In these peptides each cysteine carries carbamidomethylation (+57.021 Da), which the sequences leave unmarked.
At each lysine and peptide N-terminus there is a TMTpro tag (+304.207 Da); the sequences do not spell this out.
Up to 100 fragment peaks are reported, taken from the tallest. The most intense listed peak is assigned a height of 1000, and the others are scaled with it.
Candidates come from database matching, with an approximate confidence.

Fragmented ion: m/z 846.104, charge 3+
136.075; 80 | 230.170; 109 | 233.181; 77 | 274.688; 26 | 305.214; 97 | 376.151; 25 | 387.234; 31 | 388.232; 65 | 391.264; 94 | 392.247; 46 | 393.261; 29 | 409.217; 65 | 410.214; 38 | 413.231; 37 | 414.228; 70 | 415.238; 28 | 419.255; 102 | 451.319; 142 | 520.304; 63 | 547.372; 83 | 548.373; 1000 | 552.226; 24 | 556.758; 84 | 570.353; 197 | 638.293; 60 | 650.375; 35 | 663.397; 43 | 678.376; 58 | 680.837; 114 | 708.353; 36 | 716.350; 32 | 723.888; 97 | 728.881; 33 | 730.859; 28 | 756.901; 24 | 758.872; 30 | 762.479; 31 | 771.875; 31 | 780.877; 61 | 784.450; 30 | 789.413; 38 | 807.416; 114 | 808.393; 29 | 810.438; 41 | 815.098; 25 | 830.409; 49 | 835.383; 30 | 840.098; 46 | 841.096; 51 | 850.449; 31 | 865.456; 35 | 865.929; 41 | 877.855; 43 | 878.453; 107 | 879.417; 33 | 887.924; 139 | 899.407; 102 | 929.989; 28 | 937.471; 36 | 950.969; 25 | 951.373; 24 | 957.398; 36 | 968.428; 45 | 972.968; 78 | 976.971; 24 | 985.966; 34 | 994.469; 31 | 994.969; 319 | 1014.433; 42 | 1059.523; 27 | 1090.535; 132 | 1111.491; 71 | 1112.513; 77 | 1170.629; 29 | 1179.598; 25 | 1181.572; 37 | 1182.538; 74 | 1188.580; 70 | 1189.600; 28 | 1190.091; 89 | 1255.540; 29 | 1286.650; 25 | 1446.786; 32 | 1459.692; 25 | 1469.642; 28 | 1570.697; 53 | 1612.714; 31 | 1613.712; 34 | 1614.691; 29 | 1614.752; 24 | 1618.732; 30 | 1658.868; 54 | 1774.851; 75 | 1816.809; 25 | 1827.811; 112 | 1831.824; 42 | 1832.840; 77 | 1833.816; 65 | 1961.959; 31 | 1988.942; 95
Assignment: unassigned

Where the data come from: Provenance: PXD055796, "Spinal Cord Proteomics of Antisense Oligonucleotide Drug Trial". In terms of species, the sample is from Homo sapiens. Sample conditions: run type: fraction series; material: spinal cord tissue; extract: high-pH reversed-phase peptide fraction; fraction: 56. The digestion used trypsin. The measurements used Orbitrap Astral as the mass spectrometer and HCD for fragmentation.